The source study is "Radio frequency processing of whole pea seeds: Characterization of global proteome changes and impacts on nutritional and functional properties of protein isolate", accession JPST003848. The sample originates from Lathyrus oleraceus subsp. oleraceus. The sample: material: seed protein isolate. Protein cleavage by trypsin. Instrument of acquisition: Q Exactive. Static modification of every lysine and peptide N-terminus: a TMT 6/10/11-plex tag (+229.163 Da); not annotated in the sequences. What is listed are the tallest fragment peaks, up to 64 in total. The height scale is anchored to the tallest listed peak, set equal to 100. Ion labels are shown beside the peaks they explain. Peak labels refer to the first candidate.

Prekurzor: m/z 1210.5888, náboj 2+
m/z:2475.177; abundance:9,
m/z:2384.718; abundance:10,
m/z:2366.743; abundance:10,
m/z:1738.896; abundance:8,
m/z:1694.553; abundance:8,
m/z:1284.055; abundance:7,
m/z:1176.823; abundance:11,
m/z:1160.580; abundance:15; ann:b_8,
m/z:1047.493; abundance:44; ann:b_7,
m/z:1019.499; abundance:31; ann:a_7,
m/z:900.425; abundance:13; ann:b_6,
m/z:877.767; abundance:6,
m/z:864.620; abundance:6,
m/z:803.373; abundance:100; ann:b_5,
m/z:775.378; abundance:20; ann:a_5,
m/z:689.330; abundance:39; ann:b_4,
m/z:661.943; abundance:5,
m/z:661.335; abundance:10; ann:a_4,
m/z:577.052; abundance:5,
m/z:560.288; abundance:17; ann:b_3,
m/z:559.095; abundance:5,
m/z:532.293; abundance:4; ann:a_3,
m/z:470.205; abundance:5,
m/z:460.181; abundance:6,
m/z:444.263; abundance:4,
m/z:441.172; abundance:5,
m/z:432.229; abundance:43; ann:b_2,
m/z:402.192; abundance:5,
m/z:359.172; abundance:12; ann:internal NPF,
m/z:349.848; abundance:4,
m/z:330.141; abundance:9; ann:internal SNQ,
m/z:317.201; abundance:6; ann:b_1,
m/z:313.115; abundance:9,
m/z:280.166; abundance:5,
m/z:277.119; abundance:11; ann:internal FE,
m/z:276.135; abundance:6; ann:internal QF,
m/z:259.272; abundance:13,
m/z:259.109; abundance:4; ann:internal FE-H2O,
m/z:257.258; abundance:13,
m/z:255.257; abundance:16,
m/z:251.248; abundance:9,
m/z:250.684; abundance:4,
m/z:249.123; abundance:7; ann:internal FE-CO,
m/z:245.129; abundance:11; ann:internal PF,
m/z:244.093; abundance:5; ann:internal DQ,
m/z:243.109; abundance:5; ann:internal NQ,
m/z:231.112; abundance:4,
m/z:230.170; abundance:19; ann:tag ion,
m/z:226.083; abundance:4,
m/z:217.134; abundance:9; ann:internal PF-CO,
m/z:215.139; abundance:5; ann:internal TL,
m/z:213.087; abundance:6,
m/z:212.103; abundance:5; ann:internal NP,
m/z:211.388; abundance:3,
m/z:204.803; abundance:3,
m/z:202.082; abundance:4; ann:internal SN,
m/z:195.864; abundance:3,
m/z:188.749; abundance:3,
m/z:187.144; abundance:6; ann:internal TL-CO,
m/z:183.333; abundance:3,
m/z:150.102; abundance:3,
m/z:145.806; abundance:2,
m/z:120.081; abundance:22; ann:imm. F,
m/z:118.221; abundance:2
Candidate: SDQENPFIFESNQFQTLF (0.85); or something else (0.15)
Intensity explained: 68%; Bonds covered: 8 of 17; From protein: Cupin type-1 domain-containing protein (KIW84_056028, A0A9D4X1R0); Organism: Pisum sativum; Precursor neutral mass: 2419.163 Da; Peptide ends: one end was not made by the enzyme; Order not fixed by the main ion series: F9-F18